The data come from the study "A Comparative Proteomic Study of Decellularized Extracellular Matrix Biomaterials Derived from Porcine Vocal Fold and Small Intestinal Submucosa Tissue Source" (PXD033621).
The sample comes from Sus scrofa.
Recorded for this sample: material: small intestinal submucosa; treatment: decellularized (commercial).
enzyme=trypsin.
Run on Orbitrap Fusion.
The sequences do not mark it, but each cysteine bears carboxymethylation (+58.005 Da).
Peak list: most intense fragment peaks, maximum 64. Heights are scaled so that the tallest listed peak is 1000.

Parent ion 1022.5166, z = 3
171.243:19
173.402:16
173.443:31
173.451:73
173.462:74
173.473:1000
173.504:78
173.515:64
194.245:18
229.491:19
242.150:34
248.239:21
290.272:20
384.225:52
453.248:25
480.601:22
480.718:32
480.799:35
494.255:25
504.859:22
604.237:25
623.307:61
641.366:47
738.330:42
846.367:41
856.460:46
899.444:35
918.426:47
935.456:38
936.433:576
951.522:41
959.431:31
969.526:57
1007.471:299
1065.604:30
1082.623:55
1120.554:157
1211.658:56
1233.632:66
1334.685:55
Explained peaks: 494.255 [y4] | 623.307 [y5 +E] | 738.330 [y6 +N[Deamidated]] | 936.433 [y8 +PT] | 1007.471 [y9 +A] | 1120.554 [y10 +L] | 1233.632 [y11 +L] | 1334.685 [y12 +T] | 899.444 [y16++] | 242.150 [b3 +AAV] | 384.225 [b5 +AA] | 641.366 [b8 +SGL] | 856.460 [b10 +NT] | 969.526 [b11 +L] | 1082.623 [b12 +L] | 1211.658 [b13 +E] | 918.426 [y8-H2O] | 453.248 [b6-H2O] | 951.522 [b11-H2O] | 1065.604 [b12-NH3]
Proposed peptides:
#1 AAVAASGLNTLLEGDGQYTLLAPTN[Deamidated]EAFEK, probability 0.99
Chemical formula: C135H213N33O48 | Calculated monoisotopic mass: 3064.5241 Da